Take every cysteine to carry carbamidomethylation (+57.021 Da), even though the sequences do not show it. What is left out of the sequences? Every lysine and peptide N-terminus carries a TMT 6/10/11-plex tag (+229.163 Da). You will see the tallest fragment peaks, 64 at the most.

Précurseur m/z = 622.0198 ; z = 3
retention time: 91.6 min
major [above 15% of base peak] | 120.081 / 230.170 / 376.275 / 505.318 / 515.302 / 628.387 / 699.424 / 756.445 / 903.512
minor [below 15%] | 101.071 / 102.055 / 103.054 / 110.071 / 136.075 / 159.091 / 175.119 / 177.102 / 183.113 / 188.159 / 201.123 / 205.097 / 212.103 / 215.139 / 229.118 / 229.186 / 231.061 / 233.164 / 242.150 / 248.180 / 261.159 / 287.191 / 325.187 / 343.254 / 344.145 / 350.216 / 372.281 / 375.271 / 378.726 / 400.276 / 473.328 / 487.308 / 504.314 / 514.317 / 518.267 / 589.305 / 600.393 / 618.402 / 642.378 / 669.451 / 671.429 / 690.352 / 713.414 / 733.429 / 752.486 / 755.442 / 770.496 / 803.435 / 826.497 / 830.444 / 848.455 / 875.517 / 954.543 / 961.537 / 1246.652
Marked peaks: y1 = 376.275 | y2 = 505.318 | y3 = 618.402 | y4 = 733.429 | y5 = 848.455 | y6 = 961.537 | b1 = 287.191 | b2 = 400.276 | b3 = 515.302 | b4 = 628.387 | b5 = 699.424 | b6 = 756.445 | b7 = 903.512 | b10 = 1246.652 | y3-H2O = 600.393 | y5-H2O = 830.444 | a2 = 372.281 | a3 = 487.308 | a5 = 671.429 | a7 = 875.517 | int. GF-CO = 177.102 | int. LD-CO = 201.123 | int. GF = 205.097 | int. LD = 229.118 | int. DD = 231.061 | int. FL-CO = 233.164 | int. LAG = 242.150 | int. FL = 261.159 | int. LDD = 344.145 | imm(E) = 102.055 | imm(F) = 120.081 | intact tag = 230.170
Putative IDs:
1) GLDLAGFLDDLEK, probability 99%
Modified residues: only the fixed ones; Theoretical neutral mass: 1863.0395 Da; Measured neutral mass: 1863.038 Da; Residues the ladder does not order: none

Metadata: Sample species: Oreochromis niloticus niloticus. Sample details: fraction: 10. Enzymatic digestion was performed using trypsin. How were the spectra acquired? On Q Exactive, using HCD.